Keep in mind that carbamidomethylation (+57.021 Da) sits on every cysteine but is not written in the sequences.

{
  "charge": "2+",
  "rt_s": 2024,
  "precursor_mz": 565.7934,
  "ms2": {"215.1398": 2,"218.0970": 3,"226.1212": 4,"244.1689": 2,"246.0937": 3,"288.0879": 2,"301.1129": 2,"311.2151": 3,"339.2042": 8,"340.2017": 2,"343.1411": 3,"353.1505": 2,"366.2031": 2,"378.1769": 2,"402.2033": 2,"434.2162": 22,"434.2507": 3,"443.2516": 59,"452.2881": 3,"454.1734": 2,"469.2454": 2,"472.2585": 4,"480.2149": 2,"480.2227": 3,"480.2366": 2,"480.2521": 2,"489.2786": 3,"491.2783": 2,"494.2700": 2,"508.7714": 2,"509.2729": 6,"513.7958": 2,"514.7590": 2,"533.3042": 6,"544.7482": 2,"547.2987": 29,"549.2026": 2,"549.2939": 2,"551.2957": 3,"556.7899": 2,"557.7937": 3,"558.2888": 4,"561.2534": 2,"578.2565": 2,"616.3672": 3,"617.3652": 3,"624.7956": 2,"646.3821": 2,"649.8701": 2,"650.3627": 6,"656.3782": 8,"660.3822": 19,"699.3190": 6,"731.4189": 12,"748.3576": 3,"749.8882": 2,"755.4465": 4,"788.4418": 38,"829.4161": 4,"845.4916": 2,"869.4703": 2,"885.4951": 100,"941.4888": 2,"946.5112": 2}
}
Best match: NMPGALIAMGR
How sure: 98%
Mods: none
Theoretical neutral mass: 1129.5736 Da
Mass error: -1.2 ppm
Share of listed intensity explained: 68%
Backbone bonds with an ion: 7 of 10
Observed mass: 1129.572 Da
Peak identities: 218.10 -> a2, 246.09 -> b2, 339.20 -> PGAL internal, 343.14 -> b3, 434.22 -> y4, 443.25 -> y9^2, 452.29 -> PGALI internal, 454.17 -> b5-NH3, 508.77 -> y10^2, 547.30 -> y5, 556.79 -> precursor-H2O^2, 660.38 -> y6, 731.42 -> y7, 788.44 -> y8, 885.50 -> y9

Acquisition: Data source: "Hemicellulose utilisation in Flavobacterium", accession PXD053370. Sample from Flavobacterium sp. F52. Sample conditions: material: whole cells; medium: minimal A medium with glucose. For digestion, trypsin was used. Instrument: Orbitrap Fusion.